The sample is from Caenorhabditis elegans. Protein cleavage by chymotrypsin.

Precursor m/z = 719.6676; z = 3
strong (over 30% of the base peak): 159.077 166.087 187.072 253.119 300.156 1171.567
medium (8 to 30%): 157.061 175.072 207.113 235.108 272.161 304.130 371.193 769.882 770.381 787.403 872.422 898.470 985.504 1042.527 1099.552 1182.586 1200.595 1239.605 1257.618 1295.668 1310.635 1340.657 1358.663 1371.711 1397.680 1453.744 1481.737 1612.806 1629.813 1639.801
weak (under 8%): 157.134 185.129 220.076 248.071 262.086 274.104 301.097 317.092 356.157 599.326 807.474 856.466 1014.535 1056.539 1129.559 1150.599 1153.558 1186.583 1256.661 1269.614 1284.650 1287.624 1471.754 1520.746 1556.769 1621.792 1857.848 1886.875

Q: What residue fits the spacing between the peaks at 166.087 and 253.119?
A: With a residue mass of 87.032, serine (S) matches the gap of 87.032.

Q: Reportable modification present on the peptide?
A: Reportable modification: yes; carbamidomethylation on C19.

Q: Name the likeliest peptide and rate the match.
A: DAIADGRAKTGDLGGTGTC[Carbamidomethyl]SSF (99%)

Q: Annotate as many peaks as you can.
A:
166.09 y1
253.12 y2
300.16 b3
159.08 a2
187.07 b2
1171.57 b12
272.16 a3
1639.80 b18-H2O
770.38 b8
175.07 int. SS
898.47 b9
235.11 y2-H2O
371.19 b4
157.06 int. SS-H2O
1481.74 b16-H2O
769.88 b17-H2O++
1857.85 y19
1284.65 b13
1556.77 b17
274.10 int. TGD
1056.54 b11
248.07 int. C[Carbamidomethyl]S
157.13 int. AI-CO
185.13 int. AI
1256.66 a13
1153.56 b12-H2O
220.08 int. C[Carbamidomethyl]S-CO
1886.88 b20-H2O
262.09 int. TC[Carbamidomethyl]

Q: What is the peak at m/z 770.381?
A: The signal at m/z 770.381 is annotated b8: the first 8 residues (DAIADGRA), charge 1+.